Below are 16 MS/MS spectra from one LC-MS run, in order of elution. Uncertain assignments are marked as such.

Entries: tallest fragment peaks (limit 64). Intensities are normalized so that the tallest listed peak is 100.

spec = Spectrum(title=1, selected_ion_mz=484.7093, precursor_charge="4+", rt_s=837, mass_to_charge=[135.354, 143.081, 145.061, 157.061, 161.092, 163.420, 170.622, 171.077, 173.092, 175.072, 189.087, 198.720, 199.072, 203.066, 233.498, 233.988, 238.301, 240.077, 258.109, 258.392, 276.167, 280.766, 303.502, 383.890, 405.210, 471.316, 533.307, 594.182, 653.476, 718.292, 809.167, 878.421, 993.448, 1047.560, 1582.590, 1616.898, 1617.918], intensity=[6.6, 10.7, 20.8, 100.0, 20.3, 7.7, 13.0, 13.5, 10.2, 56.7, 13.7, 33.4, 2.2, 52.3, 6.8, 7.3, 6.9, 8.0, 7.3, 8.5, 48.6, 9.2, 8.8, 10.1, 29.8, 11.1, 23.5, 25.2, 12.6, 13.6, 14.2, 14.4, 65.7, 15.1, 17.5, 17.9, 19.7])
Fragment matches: 276.167 y2 +TR, 405.210 y3 +E, 533.307 y4 +K, 878.421 y7 +DTE, 993.448 y8 +D, 203.066 b2 +SD, 175.072 a2, 258.109 int(GAE)
Peptide matches: {"SDTSGAEASHDDTEKETR": "good, 90%"}
Residues whose order the peaks leave open: S1-D2, T3-H10, D12-E14, T17-R18

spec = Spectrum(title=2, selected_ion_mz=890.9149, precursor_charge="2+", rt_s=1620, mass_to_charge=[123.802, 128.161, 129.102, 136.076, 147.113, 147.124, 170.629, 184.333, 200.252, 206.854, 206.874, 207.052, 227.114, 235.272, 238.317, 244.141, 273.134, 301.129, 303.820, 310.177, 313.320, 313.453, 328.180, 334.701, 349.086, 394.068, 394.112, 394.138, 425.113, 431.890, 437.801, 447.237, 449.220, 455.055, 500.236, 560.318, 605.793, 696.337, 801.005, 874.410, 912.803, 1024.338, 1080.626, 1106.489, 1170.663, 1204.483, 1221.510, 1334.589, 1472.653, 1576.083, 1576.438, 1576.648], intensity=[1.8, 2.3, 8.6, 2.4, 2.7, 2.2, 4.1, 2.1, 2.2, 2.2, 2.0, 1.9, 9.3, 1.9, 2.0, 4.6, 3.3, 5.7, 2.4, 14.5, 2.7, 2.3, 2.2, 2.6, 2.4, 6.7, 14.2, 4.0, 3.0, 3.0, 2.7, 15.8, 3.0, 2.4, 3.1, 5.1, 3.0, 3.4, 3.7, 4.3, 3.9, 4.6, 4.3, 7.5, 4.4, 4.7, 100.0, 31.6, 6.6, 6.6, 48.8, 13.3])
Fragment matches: 147.113 y1 +K, 310.177 y2 +Y, 447.237 y3 +H, 560.318 y4 +I, 244.141 b2 +SR, 1106.489 b10, 1221.510 b11 +D, 1334.589 b12 +I, 129.102 y1-H2O, 227.114 b2-NH3, 1204.483 b11-NH3, 273.134 int(HY-CO), 301.129 int(HY), 136.076 immonium Y
Peptide matches: {"SRPTSFSNNDDIHYK": "good, 90%"}
Residues whose order the peaks leave open: S1-R2, P3-D10

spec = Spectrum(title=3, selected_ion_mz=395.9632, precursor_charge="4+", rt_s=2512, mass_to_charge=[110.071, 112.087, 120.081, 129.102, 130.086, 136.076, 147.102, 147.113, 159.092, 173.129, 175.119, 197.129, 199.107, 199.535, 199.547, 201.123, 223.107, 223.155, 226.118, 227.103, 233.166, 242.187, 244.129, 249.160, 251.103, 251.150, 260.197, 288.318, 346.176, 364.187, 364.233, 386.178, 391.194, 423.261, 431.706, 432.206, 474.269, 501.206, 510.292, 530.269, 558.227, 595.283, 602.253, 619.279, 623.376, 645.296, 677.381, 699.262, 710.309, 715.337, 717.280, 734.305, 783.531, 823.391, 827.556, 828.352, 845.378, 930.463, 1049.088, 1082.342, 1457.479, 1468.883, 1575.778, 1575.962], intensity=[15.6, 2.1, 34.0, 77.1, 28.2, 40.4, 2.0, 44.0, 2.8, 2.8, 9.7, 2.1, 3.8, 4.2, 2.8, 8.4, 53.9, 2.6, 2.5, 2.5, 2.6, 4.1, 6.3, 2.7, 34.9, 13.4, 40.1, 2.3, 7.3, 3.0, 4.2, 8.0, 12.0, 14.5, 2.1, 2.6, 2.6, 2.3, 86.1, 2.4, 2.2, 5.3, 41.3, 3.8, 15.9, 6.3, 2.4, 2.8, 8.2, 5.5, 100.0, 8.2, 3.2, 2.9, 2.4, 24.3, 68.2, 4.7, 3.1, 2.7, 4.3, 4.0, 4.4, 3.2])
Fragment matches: 147.113 y1 +K, 260.197 y2 +L, 423.261 y3 +Y, 510.292 y4 +S, 623.376 y5 +I, 244.129 b2 +KD, 845.378 b7, 129.102 y1-H2O, 130.086 y1-NH3, 242.187 y2-H2O, 226.118 b2-H2O, 227.103 b2-NH3, 828.352 b7-NH3, 173.129 int(IS-CO), 201.123 int(IS), 223.107 int(SY-CO), 251.103 int(SY), 346.176 int(ISY-H2O), 364.187 int(ISY), 386.178 int(DRN), 501.206 int(DRND), 112.087 immonium R-NH3, 136.076 immonium Y
Peptide matches: {"KDTDRNDIISYLK": "firm, 99%"}
Residues whose order the peaks leave open: K1-D2, T3-D7

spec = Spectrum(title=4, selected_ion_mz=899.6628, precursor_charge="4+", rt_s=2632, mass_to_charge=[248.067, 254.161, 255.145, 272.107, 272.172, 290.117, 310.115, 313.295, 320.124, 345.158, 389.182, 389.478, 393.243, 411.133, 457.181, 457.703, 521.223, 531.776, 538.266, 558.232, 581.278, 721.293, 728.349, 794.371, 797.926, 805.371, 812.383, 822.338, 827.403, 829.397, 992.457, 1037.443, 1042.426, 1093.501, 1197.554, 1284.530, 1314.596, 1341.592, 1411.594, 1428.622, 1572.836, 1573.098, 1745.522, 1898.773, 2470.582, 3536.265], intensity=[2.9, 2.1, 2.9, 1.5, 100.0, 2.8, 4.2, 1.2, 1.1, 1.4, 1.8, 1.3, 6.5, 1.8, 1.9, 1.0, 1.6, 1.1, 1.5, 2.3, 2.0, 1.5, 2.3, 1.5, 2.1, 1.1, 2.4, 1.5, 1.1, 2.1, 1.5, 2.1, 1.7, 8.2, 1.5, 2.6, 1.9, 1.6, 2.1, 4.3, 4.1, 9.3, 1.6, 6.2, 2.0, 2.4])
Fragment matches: 272.172 y2 +PR, 581.278 y5 +HGD, 728.349 y6 +F, 829.397 y7 +T, 992.457 y8 +Y, 1093.501 y9 +T, 521.223 b4, 812.383 b6 +KY, 254.161 y2-H2O, 255.145 y2-NH3, 1197.554 y23-H2O(2+), 794.371 b6-H2O, 310.115 int(HGD), 457.181 int(FHGD)
Peptide matches: {"EIYDKYGEEGLKGGPTSSEGGQGYTYTFHGDPR": "good, 90%"}
Residues whose order the peaks leave open: E1-D4, K5-Y6, G7-Y24, H29-D31, P32-R33

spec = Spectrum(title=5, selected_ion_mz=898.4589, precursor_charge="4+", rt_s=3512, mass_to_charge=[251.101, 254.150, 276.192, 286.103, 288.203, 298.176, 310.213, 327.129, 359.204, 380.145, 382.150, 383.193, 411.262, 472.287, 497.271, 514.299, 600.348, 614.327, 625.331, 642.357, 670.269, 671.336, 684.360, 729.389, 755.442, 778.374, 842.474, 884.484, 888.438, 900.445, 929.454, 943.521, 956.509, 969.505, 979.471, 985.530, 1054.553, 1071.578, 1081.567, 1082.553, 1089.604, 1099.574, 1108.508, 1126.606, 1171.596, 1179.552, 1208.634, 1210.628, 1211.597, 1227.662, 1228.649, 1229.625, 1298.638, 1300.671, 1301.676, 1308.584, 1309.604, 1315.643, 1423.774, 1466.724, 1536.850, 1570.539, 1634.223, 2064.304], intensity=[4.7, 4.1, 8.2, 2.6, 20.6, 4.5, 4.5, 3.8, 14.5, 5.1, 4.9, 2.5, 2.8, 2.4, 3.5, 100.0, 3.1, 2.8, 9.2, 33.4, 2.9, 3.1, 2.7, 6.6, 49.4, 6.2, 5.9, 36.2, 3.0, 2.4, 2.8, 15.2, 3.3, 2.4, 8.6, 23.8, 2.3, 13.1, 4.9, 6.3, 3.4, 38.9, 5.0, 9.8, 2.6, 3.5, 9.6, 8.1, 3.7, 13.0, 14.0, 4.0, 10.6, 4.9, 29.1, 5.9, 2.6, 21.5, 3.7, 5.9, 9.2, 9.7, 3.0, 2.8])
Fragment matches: 288.203 y2 +IR, 514.299 y4 +PE, 642.357 y5 +Q, 755.442 y6 +I, 884.484 y7 +E, 985.530 y8 +T, 1099.574 y9 +N, 1315.643 y11 +SE, 671.336 b6, 1126.606 b10, 1227.662 b11 +T, 614.327 b11(2+), 1423.774 b13 +PV, 1536.850 b14 +L, 497.271 y4-NH3, 625.331 y5-NH3, 1081.567 y9-H2O, 1082.553 y9-NH3, 1211.597 y10-NH3, 1210.628 b11-NH3, 1466.724 b27-NH3(2+), 298.176 int(VTP), 310.213 int(PVL), 411.262 int(TPVL)
Peptide matches: {"GLKNEELDKVTPVLTDSAAFM[+15.9949]SENTEIQPEIR": "good, 90%"}
Residues whose order the peaks leave open: G1-E6, L7-V10, P12-V13, T15-M21, S22-E23, P29-E30, I31-R32

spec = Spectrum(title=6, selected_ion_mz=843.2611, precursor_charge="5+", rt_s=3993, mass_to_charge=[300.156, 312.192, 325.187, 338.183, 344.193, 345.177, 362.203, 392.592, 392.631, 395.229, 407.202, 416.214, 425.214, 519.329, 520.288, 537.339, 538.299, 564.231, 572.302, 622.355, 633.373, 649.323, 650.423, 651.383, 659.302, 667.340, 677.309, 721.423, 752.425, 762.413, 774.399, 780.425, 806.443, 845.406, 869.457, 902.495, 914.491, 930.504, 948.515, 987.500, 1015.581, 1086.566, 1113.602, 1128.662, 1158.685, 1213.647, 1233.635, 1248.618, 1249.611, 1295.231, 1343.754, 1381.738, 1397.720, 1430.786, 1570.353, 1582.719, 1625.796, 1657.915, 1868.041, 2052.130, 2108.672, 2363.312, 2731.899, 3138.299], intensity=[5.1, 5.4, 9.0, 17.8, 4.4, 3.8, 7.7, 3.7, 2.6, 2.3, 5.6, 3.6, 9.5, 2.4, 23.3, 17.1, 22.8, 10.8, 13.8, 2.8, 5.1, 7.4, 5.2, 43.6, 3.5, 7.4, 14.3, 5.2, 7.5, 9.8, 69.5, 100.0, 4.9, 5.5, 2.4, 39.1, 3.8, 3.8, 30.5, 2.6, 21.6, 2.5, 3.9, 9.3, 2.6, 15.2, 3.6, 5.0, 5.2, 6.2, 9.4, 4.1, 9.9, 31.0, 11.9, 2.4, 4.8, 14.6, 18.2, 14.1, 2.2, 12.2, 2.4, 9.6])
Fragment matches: 362.203 y3 +QSK, 774.399 y7, 902.495 y8 +K, 1015.581 y9 +I, 1128.662 y10 +L, 1343.754 y12 +SQ, 1430.786 y13 +S, 1657.915 y15 +NI, 1868.041 y17 +PI, 2052.130 y19 +PS, 2363.312 y22 +PLT, 338.183 b3 +SHI, 425.214 b4 +S, 538.299 b5 +L, 651.383 b6 +L, 780.425 b7 +E, 948.515 b9 +PA, 344.193 y3-H2O, 345.177 y3-NH3, 572.302 y5-H2O, 407.202 b4-H2O, 520.288 b5-H2O, 633.373 b6-H2O, 762.413 b7-H2O, 930.504 b9-H2O, 752.425 a7, 312.192 int(PLT), 325.187 int(PIN), 395.229 int(PSPI), 416.214 int(ISSQ), 537.339 int(PKPLT), 564.231 int(PSSYE), 622.355 int(PSPINI)
Peptide matches: {"SHISLLEPAPSSYELPKPLTPSPINISSQLIKPSLDQSK": "good, 90%"}
Residues whose order the peaks leave open: S1-I3, P8-A9, P10-K17, P18-T20, P21-S22, P23-I24, N25-I26, S28-Q29, P33-D36, Q37-K39

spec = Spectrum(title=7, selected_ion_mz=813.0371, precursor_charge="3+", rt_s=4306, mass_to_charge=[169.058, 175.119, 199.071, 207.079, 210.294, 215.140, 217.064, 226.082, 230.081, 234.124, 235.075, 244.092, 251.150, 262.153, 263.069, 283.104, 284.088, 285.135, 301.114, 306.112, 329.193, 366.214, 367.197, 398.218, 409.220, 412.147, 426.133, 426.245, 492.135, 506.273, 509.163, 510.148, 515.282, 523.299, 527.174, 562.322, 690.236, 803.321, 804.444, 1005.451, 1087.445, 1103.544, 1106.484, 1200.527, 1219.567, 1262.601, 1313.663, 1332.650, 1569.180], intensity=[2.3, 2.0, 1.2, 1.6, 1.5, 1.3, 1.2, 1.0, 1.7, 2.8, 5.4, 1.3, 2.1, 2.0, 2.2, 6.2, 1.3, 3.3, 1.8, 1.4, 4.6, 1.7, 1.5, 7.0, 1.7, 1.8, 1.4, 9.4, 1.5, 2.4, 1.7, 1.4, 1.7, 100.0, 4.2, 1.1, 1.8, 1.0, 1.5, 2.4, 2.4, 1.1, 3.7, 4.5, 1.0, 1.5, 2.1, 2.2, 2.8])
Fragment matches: 175.119 y1 +R, 329.193 y3 +PG, 426.245 y4 +P, 523.299 y5 +P, 262.153 y5(2+), 1005.451 y9, 1106.484 y10 +T, 1219.567 y11 +L, 1332.650 y12 +L, 301.114 b3 +EGN, 409.220 y4-NH3, 506.273 y5-NH3, 169.058 b2-H2O, 283.104 b3-H2O, 284.088 b3-NH3, 412.147 b4-H2O, 527.174 b5-H2O, 690.236 b6-H2O, 803.321 b7-H2O, 1087.445 b9-H2O, 1200.527 b10-H2O, 215.140 int(LT), 226.082 int(NE-H2O), 235.075 int(M[+15.9949]D-CO), 244.092 int(NE), 251.150 int(HL), 263.069 int(M[+15.9949]D), 285.135 int(FH), 398.218 int(IFH), 426.133 int(YM[+15.9949]D)
Peptide matches: {"EGNEDYIFHLLTGYM[+15.9949]DPPPGR": "good, 90%"}
Residues whose order the peaks leave open: E1-N3, E4-H9, G13-D16, P19-G20

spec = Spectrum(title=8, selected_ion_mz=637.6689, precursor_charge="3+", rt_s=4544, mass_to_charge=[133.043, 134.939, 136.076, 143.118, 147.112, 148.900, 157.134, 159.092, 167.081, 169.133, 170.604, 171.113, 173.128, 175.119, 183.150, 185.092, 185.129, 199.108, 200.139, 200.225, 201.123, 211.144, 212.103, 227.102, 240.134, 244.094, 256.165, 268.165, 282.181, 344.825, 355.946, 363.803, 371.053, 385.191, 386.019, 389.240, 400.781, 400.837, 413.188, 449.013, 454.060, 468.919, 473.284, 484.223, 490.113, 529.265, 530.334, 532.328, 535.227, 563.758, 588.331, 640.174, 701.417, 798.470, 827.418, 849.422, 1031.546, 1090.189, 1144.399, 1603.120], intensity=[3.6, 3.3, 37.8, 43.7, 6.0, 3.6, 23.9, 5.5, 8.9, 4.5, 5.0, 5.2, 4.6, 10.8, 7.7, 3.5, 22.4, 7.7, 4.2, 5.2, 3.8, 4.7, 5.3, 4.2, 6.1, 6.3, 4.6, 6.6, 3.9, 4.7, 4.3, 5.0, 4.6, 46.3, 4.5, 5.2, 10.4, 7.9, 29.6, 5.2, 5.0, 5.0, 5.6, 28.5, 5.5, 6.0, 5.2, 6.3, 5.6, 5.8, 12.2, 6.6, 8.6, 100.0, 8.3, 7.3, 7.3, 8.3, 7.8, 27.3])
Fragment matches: 147.112 y1 +K, 389.240 y3 +LE, 588.331 y5 +AQ, 701.417 y6 +L, 798.470 y7 +P, 413.188 b4, 484.223 b5 +A, 385.191 a4, 256.165 int(ALA), 282.181 int(PLA)
Peptide matches: {"[-17.0265]-QMGIALATTNEPLAQLEK": "good, 90%"}
Residues whose order the peaks leave open: Q1-I4, L6-E11, A14-Q15, L16-E17

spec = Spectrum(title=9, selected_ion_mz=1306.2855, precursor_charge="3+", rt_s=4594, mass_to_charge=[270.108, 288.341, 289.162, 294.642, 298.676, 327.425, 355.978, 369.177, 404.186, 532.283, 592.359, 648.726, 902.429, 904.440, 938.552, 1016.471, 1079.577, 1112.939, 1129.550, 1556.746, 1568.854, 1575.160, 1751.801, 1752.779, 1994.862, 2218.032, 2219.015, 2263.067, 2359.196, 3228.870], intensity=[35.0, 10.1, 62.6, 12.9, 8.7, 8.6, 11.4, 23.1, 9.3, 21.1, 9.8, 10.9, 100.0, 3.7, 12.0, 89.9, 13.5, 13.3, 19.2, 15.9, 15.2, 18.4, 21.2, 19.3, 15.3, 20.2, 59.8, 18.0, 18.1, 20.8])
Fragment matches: 289.162 y2 +NR, 404.186 y3 +D, 532.283 y4 +K, 902.429 y8, 1016.471 y9 +N, 1129.550 y10 +I, 1751.801 y15, 2219.015 y20, 270.108 int(PGD), 369.177 int(VPGD)
Peptide matches: {"FIYANNSIDYGMPIVPGDVVGC[+57.0215]YLEINPSADKDNR": "tentative, 60%", "something else": "tentative, 40%"}

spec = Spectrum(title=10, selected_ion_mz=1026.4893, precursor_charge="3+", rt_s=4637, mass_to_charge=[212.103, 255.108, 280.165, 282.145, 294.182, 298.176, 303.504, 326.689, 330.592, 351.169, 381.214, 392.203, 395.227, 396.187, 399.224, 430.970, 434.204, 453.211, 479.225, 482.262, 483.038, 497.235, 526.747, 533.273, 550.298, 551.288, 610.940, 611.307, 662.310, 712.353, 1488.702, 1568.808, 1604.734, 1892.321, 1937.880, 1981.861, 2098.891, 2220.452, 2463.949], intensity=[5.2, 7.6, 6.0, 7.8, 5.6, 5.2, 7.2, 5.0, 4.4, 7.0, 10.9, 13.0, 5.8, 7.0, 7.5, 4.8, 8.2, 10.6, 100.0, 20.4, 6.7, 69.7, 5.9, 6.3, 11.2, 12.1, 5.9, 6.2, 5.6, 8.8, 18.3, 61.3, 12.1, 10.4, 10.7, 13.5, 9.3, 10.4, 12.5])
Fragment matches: 294.182 y2 +FK, 395.227 y3 +T, 482.262 y4 +S, 611.307 y5 +E, 712.353 y6 +T, 1488.702 y13, 282.145 b3 +[-17.0265]-QIG, 396.187 b4 +N, 497.235 b5 +T, 479.225 b5-H2O, 280.165 int(VTP-H2O), 298.176 int(VTP), 399.224 int(TVTP)
Peptide matches: {"[-17.0265]-QIGNTVTPTVTFTMDGDKMTMLTESTFK": "good, 90%"}
Residues whose order the peaks leave open: Q1-G3, V6-D15, G16-L22, F27-K28

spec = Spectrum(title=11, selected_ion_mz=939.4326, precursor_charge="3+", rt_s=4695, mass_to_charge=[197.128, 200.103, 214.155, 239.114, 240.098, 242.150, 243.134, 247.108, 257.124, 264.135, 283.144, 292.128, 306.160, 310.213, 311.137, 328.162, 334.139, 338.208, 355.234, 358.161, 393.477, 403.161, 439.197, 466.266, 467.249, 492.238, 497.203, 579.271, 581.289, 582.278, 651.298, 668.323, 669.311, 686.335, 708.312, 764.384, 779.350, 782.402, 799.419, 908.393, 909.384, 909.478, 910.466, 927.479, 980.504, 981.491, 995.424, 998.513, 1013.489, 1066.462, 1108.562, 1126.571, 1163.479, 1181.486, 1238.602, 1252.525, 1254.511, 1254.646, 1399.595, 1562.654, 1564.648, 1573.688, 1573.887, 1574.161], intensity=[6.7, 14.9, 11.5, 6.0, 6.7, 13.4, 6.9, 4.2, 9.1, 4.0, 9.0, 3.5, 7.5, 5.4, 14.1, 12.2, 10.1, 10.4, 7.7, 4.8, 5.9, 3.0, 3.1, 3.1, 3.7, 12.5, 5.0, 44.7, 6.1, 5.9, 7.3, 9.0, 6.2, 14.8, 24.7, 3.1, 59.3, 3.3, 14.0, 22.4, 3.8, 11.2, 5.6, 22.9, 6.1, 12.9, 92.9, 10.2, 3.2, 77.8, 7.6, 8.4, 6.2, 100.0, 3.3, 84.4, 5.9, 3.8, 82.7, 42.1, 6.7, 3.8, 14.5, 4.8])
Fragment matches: 306.160 y2 +MR, 492.238 y3 +W, 579.271 y4 +S, 708.312 y5 +E, 779.350 y6 +A, 908.393 y7 +E, 995.424 y8 +S, 1066.462 y9 +A, 1181.486 y10 +D, 1252.525 y11 +A, 1399.595 y12 +F, 1562.654 y13 +Y, 242.150 b2 +QL, 355.234 b3 +L, 686.335 b6 +EDS, 799.419 b7 +L, 927.479 b8 +Q, 998.513 b9 +A, 1126.571 b10 +Q, 1163.479 y10-H2O, 338.208 b3-NH3, 466.266 b4-H2O, 467.249 b4-NH3, 581.289 b5-H2O, 582.278 b5-NH3, 668.323 b6-H2O, 669.311 b6-NH3, 980.504 b9-H2O, 981.491 b9-NH3, 1108.562 b10-H2O, 214.155 a2, 200.103 int(QA), 243.134 int(LE), 257.124 int(QQ), 264.135 int(QY-CO), 283.144 int(YF-CO), 292.128 int(QY), 311.137 int(YF), 328.162 int(QAQ), 334.139 int(FAD), 358.161 int(LED), 403.161 int(ESW), 439.197 int(QYF), 497.203 int(YFAD)
Peptide matches: {"QLLEDSLQAQQYFADASEAESWMR": "firm, 99%"}
Residues whose order the peaks leave open: Q1-L2, E4-S6, M23-R24

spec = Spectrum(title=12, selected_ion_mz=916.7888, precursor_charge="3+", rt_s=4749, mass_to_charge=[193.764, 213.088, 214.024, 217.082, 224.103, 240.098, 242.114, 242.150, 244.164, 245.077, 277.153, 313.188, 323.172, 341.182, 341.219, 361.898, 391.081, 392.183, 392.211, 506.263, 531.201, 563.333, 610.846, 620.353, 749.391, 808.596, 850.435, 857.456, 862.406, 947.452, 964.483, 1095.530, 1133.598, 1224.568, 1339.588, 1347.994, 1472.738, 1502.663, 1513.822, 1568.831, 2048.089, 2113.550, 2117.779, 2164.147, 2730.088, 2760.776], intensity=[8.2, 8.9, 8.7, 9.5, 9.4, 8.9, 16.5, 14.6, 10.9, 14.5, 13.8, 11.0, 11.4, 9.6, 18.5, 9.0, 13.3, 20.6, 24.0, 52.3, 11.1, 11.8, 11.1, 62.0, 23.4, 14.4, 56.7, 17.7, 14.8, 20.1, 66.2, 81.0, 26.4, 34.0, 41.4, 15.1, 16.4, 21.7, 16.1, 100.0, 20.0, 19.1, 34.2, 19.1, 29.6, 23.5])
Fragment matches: 563.333 y4, 620.353 y5 +G, 749.391 y6 +E, 850.435 y7 +T, 964.483 y8 +N, 1095.530 y9 +M, 1224.568 y10 +E, 1339.588 y11 +D, 1502.663 y12 +Y, 857.456 b7, 1133.598 b9 +YL, 947.452 y8-NH3, 217.082 int(DE-CO), 242.150 int(LQ), 245.077 int(DE), 277.153 int(YL), 341.219 int(VLQ), 392.183 int(LYD)
Peptide matches: {"MKQEVLQYLLYDEMNTEGQLFR": "firm, 99%"}
Residues whose order the peaks leave open: M1-Q7, Y8-L9, Q19-R22

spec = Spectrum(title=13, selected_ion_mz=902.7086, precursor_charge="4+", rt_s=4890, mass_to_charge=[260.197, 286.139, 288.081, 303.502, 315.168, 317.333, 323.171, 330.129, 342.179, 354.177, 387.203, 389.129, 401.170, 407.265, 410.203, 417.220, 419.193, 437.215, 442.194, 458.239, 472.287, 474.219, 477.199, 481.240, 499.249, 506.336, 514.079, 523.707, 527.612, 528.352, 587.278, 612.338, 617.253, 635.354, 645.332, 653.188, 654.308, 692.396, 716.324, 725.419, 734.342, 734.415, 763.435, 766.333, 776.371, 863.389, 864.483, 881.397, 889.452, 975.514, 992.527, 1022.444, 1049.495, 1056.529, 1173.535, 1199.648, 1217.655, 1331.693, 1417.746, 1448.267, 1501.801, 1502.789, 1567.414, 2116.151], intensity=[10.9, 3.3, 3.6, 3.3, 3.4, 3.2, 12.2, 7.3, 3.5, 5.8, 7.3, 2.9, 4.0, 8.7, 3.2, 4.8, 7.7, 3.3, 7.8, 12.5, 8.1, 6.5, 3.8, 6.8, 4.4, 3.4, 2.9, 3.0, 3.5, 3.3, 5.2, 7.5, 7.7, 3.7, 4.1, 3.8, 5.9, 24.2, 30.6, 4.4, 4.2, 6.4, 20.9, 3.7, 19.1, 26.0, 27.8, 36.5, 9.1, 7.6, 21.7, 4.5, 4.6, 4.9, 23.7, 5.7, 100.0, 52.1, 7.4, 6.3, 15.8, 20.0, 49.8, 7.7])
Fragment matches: 260.197 y2 +LK, 407.265 y3 +F, 506.336 y4 +V, 692.396 y6 +GE, 763.435 y7 +A, 864.483 y8 +T, 1217.655 y11 +PQQ, 1331.693 y12 +N, 1501.801 y14 +GI, 419.193 b4, 881.397 b8, 1049.495 b10 +PA, 975.514 y9-NH3, 1199.648 y11-H2O, 1448.267 y29-H2O(2+), 863.389 b8-H2O, 286.139 int(DGI), 288.081 int(DDG), 330.129 int(AEE), 354.177 int(PQQ), 389.129 int(TDDG), 401.170 int(AAEE), 477.199 int(AEEF), 499.249 int(PAATSA)
Peptide matches: {"FAAEEFSVPAATSAIITDDGIGINPQQTAGEVFLK": "good, 90%"}
Residues whose order the peaks leave open: F1-E4, E5-V8, P9-A10, A11-I21, G22-I23, P25-Q27, G30-E31, L34-K35

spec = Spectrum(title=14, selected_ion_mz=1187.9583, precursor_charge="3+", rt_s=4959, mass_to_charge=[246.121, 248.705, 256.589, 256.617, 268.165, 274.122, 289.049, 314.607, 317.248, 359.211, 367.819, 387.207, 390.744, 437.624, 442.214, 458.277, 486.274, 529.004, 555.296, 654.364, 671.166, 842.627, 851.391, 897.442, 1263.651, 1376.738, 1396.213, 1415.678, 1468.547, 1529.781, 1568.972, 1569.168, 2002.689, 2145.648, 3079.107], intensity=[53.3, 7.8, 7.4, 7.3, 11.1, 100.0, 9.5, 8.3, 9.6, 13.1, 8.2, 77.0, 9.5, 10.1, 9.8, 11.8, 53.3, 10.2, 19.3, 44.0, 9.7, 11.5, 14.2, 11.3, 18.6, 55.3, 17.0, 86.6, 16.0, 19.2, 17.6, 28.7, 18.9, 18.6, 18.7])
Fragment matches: 851.391 y7, 1415.678 y12, 1396.213 y24(2+), 274.122 b2 +C[+57.0215]I, 387.207 b3 +I, 486.274 b4 +V, 1529.781 y27-H2O(2+), 654.364 b6-H2O, 359.211 a3, 458.277 a4
Peptide matches: {"C[+57.0215]IIVVSVPIPVDIELRDDLPPIQEYGSSYFK": "tentative, 60%", "something else": "tentative, 40%"}

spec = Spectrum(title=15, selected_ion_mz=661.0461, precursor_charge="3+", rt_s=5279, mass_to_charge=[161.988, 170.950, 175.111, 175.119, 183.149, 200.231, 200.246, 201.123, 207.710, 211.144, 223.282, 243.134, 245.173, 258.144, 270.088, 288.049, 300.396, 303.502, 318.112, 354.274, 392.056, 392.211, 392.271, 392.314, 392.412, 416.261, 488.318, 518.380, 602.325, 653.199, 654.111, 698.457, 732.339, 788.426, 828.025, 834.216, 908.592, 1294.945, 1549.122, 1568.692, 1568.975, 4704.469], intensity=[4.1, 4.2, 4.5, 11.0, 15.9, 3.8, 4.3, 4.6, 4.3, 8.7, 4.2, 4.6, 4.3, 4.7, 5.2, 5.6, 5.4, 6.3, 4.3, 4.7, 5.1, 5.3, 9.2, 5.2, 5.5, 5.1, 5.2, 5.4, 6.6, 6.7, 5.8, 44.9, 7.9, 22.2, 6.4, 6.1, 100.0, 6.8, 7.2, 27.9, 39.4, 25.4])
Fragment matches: 175.119 y1 +R, 488.318 y4 +LTV, 698.457 y6 +PL, 908.592 y8 +PI, 318.112 b3 +MAD, 732.339 b7
Peptide matches: {"MADAPVFLEVPIPLLTVR": "good, 90%"}
Residues whose order the peaks leave open: M1-D3, A4-F7, L8-V10, P11-I12, P13-L14, L15-V17

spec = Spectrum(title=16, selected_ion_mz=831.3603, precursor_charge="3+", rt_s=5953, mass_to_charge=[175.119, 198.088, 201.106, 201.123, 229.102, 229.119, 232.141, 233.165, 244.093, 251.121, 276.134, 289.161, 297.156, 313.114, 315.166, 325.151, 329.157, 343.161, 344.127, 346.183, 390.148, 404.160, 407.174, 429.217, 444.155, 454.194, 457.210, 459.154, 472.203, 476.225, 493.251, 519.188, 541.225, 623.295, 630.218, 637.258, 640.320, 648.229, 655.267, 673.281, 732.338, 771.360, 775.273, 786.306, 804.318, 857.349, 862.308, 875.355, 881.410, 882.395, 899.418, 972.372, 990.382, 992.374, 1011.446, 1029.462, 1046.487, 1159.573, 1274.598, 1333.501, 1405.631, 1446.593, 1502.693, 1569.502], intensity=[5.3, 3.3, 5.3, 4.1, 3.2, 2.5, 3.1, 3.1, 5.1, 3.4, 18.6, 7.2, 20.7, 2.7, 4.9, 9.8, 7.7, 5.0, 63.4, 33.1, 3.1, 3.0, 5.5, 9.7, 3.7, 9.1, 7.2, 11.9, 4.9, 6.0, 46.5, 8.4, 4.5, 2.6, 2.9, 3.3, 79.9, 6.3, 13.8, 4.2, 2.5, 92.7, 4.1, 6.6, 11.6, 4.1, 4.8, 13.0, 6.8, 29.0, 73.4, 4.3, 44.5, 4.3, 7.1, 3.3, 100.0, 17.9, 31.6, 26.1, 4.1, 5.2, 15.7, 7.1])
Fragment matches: 175.119 y1 +R, 232.141 y2 +G, 289.161 y3 +G, 346.183 y4 +G, 493.251 y5 +F, 640.320 y6 +F, 771.360 y7 +M, 899.418 y8 +Q, 1046.487 y9 +F, 1159.573 y10 +I, 1274.598 y11 +D, 1405.631 y12 +M, 1502.693 y13 +P, 244.093 b3 +EGG, 343.161 b4 +V, 472.203 b5 +E, 673.281 b8 +SGG, 804.318 b9 +M, 875.355 b10 +A, 990.382 b11 +D, 1333.501 b14 +PMD, 1446.593 b15 +I, 329.157 y4-NH3, 476.225 y5-NH3, 623.295 y6-NH3, 882.395 y8-NH3, 1029.462 y9-NH3, 325.151 b4-H2O, 454.194 b5-H2O, 541.225 b6-H2O, 655.267 b8-H2O, 786.306 b9-H2O, 857.349 b10-H2O, 972.372 b11-H2O, 315.166 a4, 201.106 int(PM-CO), 201.123 int(VE-CO), 229.102 int(PM), 229.119 int(VE), 276.134 int(FQ), 344.127 int(DPM), 407.174 int(FQM), 457.210 int(PMDI), 459.154 int(DPMD), 732.338 int(PMDIFQ)
Peptide matches: {"EGGVESGGMADPMDIFQMFFGGGR": "firm, 99%"}
Residues whose order the peaks leave open: E1-G3, S6-G8

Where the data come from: The sample is from Schistosoma mansoni. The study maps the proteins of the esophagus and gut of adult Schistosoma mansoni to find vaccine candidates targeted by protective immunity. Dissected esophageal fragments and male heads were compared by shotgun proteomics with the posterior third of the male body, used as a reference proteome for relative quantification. Sample conditions: material: esophageal fragment; time: adult, 45 days after mouse infection. Proteins were proteolysed with trypsin.